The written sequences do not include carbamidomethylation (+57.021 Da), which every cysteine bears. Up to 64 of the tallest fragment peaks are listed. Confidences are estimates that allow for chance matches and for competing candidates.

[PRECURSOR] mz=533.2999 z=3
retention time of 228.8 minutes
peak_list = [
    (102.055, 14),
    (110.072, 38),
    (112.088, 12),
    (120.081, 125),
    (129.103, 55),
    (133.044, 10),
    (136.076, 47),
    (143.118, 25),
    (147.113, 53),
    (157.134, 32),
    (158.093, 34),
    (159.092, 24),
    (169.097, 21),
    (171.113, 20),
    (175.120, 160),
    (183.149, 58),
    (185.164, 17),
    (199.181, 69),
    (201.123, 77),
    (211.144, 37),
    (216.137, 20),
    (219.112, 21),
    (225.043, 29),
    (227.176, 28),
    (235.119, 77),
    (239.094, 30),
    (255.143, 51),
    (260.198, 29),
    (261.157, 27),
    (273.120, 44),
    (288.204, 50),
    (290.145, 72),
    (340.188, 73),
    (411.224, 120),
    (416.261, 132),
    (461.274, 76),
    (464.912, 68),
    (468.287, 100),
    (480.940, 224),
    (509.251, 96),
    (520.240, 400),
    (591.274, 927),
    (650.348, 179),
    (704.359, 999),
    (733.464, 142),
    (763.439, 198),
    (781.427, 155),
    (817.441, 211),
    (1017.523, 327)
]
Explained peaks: 175.120 [y1+ +R] | 290.145 [y2+ +D] | 520.240 [y4+ +TE] | 591.274 [y5+ +A] | 704.359 [y6+ +I] | 817.441 [y7+ +I] | 1017.523 [y9+ +EA] | 227.176 [b2+ +IL] | 468.287 [b5+ +GSP] | 158.093 [y1-NH3+] | 273.120 [y2-NH3+] | 763.439 [b8-H2O+] | 199.181 [a2+] | 143.118 [int(LG-CO)] | 171.113 [int(LG)] | 183.149 [int(PI-CO)] | 211.144 [int(PI)] | 340.188 [int(PIE)] | 411.224 [int(PIEA)] | 102.055 [immonium E] | 112.088 [immonium R-NH3]
First choice: ILGSPIEAIIATEDR (confidence 99%)
Modifications: none
Molecular formula: C70H120N18O24
Monoisotopic mass: 1596.8723 Da
Intensity explained: 67%
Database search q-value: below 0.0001
Protein: Carbamoyl phosphate synthetase II (BN1205_030630, B9QN40)
Species: Toxoplasma gondii
Stretches of unproven order: G3-P5, E7-A8, T12-E13

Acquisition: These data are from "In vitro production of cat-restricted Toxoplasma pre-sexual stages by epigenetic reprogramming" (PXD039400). Species in the dataset: Homo sapiens and Toxoplasma gondii RH. Sample details: strain: RH AP2XII-1 mAID / AP2XI-2 mAID; material: infected human foreskin fibroblast cells; genotype: AP2XII-1 and AP2XI-2 conditional double knockdown (auxin-inducible degron); treatment: indole-3-acetic acid (AP2 depletion); time: 48 h; medium: DMEM with 10% fetal bovine serum. Protease: trypsin. Analysis was carried out on Q Exactive HF.